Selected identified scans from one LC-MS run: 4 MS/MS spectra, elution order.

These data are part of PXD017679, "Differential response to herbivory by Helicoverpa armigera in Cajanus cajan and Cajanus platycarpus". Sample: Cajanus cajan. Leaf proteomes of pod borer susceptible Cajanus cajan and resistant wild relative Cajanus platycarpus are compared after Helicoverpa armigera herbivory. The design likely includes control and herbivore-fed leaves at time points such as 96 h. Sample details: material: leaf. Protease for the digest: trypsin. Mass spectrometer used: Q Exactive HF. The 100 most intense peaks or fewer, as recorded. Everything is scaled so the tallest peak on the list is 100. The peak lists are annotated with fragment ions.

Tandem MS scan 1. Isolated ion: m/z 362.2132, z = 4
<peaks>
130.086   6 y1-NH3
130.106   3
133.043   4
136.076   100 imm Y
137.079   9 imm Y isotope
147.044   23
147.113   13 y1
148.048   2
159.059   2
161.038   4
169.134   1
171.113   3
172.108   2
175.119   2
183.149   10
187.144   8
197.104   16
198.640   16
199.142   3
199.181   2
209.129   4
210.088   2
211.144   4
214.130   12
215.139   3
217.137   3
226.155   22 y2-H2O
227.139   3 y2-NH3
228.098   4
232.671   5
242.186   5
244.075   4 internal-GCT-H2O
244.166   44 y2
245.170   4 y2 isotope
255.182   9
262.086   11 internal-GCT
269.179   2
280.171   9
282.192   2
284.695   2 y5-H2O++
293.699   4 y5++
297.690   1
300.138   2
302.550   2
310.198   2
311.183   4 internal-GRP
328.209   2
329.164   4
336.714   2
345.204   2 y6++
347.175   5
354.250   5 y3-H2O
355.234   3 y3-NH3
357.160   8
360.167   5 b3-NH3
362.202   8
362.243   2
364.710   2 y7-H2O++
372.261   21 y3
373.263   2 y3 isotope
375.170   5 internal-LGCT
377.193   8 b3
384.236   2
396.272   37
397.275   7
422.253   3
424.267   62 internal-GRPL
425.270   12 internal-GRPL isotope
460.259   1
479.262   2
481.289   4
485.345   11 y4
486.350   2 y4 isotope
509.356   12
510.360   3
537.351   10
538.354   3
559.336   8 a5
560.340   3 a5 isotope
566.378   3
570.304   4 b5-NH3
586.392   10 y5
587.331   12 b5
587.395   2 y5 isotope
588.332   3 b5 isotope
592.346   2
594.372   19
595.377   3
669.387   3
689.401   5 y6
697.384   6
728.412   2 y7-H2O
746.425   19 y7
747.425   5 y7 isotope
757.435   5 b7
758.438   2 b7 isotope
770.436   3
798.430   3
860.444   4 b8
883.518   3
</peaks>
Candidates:
1. YGRPLLGCTIKPK [0.99]
Modifications: none | Error: +0.9 ppm | Intensity explained: 57% | Measured neutral mass: 1444.824 Da | Residues the ladder does not order: Y1-R3, P4-L5

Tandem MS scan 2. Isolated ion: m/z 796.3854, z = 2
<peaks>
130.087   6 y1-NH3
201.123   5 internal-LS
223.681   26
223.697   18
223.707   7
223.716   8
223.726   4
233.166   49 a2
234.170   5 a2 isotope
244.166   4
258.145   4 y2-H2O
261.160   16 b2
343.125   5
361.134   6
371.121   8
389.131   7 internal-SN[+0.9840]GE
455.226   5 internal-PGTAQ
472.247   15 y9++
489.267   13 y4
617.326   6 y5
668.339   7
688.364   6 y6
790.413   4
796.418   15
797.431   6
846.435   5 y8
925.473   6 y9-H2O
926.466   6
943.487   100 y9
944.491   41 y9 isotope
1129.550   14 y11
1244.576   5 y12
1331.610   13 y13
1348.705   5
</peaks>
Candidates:
1. FLSN[+0.9840]GEPGTAQNVEK [0.90]
Modifications: deamidation on N4 | Error: +2.3 ppm | Intensity explained: 71% | Organism: Cajanus cajan | Measured neutral mass: 1590.756 Da | Residues the ladder does not order: F1-L2, G5-E6, G8-T9, N12-K15

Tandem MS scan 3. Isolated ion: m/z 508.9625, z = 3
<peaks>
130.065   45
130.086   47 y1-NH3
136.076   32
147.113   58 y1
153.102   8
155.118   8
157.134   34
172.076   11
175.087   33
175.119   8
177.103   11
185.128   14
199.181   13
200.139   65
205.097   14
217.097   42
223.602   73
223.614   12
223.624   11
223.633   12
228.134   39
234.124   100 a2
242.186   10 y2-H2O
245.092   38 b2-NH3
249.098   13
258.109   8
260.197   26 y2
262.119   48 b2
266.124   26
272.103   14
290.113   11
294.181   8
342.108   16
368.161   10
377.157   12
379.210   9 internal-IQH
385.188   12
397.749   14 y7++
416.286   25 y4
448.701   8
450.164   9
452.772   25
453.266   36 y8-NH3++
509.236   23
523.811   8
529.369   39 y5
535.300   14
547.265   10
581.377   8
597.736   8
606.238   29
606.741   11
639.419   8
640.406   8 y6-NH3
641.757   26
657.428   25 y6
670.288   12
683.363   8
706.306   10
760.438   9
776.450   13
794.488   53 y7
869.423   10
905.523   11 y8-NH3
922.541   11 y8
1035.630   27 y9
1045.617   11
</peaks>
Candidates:
1. NFNIIQHQLGVLK at M+1 [0.99]
Modifications: none | Intensity explained: 40% | Organism: Cajanus cajan | Measured neutral mass: 1523.866 Da (M+1 peak) | Residues the ladder does not order: N1-F2, N3-I4, G10-V11

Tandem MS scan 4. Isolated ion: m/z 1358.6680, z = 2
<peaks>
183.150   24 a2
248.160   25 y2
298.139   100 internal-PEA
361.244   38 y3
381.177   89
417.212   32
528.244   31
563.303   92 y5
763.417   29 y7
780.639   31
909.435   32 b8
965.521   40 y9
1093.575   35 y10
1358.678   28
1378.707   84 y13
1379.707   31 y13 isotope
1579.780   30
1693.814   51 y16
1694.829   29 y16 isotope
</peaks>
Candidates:
1. LPEATFSYLDAEGEVQTTTVSDLTK at M+1 [0.90]
Modifications: none | Intensity explained: 72% | Organism: Cajanus cajan | Measured neutral mass: 2715.321 Da (M+1 peak) | Residues the ladder does not order: L1-Y8, D10-E12, G13-V15, T19-V20, S21-D22, T24-K25